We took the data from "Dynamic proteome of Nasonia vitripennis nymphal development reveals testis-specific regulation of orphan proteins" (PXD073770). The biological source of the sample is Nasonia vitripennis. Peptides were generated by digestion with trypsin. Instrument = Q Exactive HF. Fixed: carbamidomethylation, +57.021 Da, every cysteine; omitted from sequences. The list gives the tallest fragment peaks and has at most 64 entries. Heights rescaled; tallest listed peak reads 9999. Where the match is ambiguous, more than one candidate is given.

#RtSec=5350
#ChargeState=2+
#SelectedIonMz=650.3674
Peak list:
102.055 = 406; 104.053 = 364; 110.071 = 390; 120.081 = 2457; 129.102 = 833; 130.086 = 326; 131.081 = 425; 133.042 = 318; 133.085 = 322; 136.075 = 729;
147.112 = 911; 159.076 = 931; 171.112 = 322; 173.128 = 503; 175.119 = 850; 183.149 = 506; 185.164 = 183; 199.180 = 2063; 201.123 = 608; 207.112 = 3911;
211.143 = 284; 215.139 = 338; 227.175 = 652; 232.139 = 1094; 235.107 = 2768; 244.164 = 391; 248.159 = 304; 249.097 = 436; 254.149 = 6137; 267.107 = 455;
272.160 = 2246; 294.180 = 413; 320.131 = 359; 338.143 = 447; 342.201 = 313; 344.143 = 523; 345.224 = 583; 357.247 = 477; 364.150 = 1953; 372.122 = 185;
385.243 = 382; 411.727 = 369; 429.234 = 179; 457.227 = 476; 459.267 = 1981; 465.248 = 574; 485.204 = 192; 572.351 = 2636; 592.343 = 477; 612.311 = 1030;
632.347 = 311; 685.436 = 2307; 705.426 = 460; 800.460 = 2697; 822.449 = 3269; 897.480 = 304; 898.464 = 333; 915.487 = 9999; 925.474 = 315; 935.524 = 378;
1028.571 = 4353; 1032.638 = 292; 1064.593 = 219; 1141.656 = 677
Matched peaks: 175.119 is y1, 232.139 is y2, 345.224 is y3, 459.267 is y4, 572.351 is y5, 685.436 is y6, 800.460 is y7, 915.487 is y8, 1028.571 is y9, 1141.656 is y10, 159.076 is b2, 272.160 is b3, 385.243 is b4, 897.480 is y8-H2O, 898.464 is y8-NH3, 254.149 is b3-H2O, 131.081 is a2, 244.164 is a3, 357.247 is a4, 171.112 is int LG, 173.128 is int SL-CO, 199.180 is int LI-CO, 201.123 is int SL, 227.175 is int LI, 342.201 is int LID, 344.143 is int IDD, 429.234 is int SLID, 457.227 is int LIDD
Candidate sequences: {"ASLIDDLLNLGR": "almost certain"}
Elemental formula: C56H98N16O19
Theoretical neutral mass: 1298.7194 Da
Matched intensity: 62%
Bonds covered: 10 of 11
Protein match: Aminopeptidase N (A0A7M7QIJ2)
Species: Nasonia vitripennis
Precursor neutral mass: 1298.720 Da
Order taken from the database: A1-S2
Further peaks fit a co-eluting peptide: SFELPIFGNFK/2 at m/z 649.84, with 147.112 is y1, 235.107 is b2, 294.180 is y2, 364.150 is b3, 465.248 is y4, 612.311 is y5, 822.449 is y7